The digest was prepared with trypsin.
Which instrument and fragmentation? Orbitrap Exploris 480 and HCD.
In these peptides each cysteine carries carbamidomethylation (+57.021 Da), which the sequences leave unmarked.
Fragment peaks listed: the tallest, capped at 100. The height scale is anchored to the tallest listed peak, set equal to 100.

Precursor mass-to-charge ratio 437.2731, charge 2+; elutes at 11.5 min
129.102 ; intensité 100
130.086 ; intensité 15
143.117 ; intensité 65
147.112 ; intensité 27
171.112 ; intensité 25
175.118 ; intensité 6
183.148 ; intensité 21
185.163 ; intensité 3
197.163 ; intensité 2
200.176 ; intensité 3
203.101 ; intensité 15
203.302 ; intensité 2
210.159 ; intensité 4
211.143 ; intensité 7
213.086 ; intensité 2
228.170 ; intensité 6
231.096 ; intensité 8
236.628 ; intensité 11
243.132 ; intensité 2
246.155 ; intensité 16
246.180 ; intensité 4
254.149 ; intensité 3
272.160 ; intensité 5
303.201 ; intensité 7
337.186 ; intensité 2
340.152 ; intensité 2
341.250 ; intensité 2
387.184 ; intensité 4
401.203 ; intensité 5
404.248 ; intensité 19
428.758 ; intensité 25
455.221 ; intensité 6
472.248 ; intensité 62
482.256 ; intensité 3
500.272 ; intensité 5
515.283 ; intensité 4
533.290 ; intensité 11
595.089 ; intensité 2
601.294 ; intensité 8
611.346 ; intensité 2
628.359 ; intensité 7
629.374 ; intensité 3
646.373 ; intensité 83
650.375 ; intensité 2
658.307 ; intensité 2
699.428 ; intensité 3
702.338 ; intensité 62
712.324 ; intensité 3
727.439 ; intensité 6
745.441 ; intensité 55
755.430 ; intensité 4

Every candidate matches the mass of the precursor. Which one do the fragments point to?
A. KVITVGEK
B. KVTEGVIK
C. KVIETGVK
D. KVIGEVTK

C
Matched b and y ions per candidate: 7 for A, 6 for B, 10 for C and 7 for D.

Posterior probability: 99%
Assignments:
- y1, 147.11
- y2, 246.18
- y3, 303.20
- y4, 404.25
- y5, 533.29
- y6, 646.37
- y7, 745.44
- b2, 228.17
- b3, 341.25
- b6, 628.36
- y1-H2O, 129.10
- y1-NH3, 130.09
- y5-H2O, 515.28
- b2-H2O, 210.16
- b2-NH3, 211.14
- a2, 200.18
- parent-NH3++, 428.76
- internal ETGV, 387.18
- internal IETG, 401.20